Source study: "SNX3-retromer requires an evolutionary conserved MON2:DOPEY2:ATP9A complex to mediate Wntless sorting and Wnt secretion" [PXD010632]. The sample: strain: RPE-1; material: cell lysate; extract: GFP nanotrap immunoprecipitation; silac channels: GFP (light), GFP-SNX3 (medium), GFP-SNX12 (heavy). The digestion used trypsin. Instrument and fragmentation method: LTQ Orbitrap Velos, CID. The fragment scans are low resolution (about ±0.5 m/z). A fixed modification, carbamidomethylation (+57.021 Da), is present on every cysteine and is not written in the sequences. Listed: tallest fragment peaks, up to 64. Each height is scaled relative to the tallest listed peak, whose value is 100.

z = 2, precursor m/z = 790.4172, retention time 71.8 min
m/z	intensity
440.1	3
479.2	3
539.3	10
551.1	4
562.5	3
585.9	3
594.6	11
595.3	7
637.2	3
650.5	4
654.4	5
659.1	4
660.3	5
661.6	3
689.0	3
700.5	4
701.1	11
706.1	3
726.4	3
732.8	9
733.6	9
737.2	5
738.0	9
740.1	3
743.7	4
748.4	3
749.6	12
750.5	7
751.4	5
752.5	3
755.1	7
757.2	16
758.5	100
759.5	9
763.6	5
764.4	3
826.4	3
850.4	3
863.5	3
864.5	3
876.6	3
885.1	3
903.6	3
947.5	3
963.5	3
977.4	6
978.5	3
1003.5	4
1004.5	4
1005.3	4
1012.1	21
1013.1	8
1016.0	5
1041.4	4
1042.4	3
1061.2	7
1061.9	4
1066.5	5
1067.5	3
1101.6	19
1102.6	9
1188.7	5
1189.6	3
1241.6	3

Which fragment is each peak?
440.1 [y4], 539.3 [y5], 654.4 [y6], 903.6 [y8], 1101.6 [y10], 1188.7 [y11], 594.6 [y11^2+], 732.8 [y13^2+], 479.2 [b4], 1041.4 [b9], 1241.6 [b11], 659.1 [b6-H2O], 1042.4 [b9 isotope], 1102.6 [y10 isotope], 1189.6 [y11 isotope]

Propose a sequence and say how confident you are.
DM[+15.9949]ESPTK[+8.0142]LDVTLAK[+8.0142] [99%]

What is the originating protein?
Microtubule-associated protein 4 (MAP4, P27816), residues 277 to 290.

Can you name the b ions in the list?
b4, b9 and b11.